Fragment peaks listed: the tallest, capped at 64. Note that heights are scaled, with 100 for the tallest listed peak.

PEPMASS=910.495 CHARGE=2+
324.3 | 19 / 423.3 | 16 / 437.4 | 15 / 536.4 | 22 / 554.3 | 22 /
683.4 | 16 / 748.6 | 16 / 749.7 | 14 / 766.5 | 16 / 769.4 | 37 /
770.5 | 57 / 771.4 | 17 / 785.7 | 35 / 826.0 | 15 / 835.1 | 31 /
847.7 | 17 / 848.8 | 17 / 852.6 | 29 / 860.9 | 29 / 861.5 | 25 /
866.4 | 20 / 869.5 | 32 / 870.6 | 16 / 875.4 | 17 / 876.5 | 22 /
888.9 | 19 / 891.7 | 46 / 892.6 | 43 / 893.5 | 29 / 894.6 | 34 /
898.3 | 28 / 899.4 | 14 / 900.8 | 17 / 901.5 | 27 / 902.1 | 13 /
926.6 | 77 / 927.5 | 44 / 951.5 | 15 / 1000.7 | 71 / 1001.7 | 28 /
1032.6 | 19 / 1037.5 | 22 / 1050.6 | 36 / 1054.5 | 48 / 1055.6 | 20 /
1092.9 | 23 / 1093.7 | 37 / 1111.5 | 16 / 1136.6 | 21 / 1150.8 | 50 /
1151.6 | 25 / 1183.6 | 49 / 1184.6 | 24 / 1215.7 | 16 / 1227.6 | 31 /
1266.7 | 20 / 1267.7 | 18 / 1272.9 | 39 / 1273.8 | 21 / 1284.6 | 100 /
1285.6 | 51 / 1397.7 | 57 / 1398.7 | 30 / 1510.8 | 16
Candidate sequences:
- VPLLLTEQGVSEYLMK	99%
Formula: C83H138N18O25S; Monoisotopic mass: 1818.9801 Da; Share of listed intensity explained: 50%; Measured neutral mass: 1818.975 Da
Peaks accounted for:
423.3,b4
536.4,b5
554.3,y4
683.4,y5
748.6,b7-H2O
766.5,b7
770.5,y6
771.4,y6 iso1
869.5,y7
870.6,y7 iso1
876.5,b8-H2O
894.6,b8
901.5,prec-H2O++
926.6,y8
927.5,y8 iso1
951.5,b9
1032.6,b10-H2O
1037.5,y9-NH3
1050.6,b10
1054.5,y9
1055.6,y9 iso1
1183.6,y10
1184.6,y10 iso1
1266.7,b12 or y11-H2O
1284.6,y11
1285.6,y11 iso1
1397.7,y12
1398.7,y12 iso1
1510.8,y13

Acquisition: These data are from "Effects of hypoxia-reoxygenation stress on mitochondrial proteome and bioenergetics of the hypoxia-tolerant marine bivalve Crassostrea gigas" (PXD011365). This sample is of Magallana gigas origin. Recorded for this sample: material: gill mitochondria; extract: phosphoprotein-enriched mitochondrial proteins. Enzyme used for proteolysis: trypsin. Fragment m/z values are accurate only to about 0.5.